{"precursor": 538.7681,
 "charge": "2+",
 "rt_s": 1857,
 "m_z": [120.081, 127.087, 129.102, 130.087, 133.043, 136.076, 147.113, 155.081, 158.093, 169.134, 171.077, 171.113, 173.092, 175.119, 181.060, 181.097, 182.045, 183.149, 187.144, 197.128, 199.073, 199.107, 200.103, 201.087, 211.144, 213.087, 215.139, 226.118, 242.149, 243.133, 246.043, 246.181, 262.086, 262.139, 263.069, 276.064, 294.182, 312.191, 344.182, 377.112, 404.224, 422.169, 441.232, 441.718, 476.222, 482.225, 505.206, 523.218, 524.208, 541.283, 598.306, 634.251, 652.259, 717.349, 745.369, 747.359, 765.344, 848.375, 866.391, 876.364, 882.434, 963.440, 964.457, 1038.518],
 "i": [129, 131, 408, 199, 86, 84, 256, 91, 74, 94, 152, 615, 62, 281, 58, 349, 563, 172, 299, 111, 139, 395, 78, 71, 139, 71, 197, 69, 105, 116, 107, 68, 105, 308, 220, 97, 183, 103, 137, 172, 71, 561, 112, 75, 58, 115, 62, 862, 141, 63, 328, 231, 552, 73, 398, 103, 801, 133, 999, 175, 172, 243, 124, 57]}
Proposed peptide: IPTLETC(+57.02)DK (99%)
Elemental formula: C45H77N11O17S | Theoretical neutral mass: 1075.5220 Da | Precursor mass error: -0.3 ppm | Explained intensity: 67% | Bonds covered: 8 of 8 | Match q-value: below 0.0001 | Protein match: Chaperone protein DnaJ (dnaJ, B4F2V6) | Protein positions: 140-148 | Protein's organism: Proteus mirabilis | Observed mass: 1075.522 Da
Ions assigned: y(1) (147.113); y(2) (262.139); y(3) (422.169); y(4) (523.218); y(5) (652.259); y(6) (765.344); y(7) (866.391); y(8) (963.440); y(8)(2+) (482.225); b(2) (211.144); b(3) (312.191); y(1)-18 (129.102); y(1)-17 (130.087); y(4)-18 (505.206); y(5)-18 (634.251); y(7)-18 (848.375); b(3)-18 (294.182); a(2) (183.149); int(PT-28) (171.113); int(PT-18) (181.097); int(TL-28) (187.144); int(TL-18) (197.128); int(PT) (199.107); int(TL) (215.139); int(LE) (243.133); int(TC(+57.02)) (262.086); int(C(+57.02)D) (276.064); int(TLE) (344.182); int(TC(+57.02)D) (377.112); int(PTLE) (441.232); immonium C(cam) (133.043)
Probably co-isolated: DM(+15.99)LQAGVHFGHQTR [z=3] - y(1) (175.119); b(2) (263.069); y(3) (404.224); y(4) (541.283); y(5) (598.306); y(6) (745.369); y(7) (882.434); y(9) (1038.518)

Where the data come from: Species in the dataset: Candida albicans and Proteus mirabilis HI4320. Sample details: strain: HI4320; medium: KBM cell culture medium; treatment: none (unconditioned medium); time: 5 h. Digestion protease: trypsin. The experiment used Q Exactive HF as its mass spectrometer.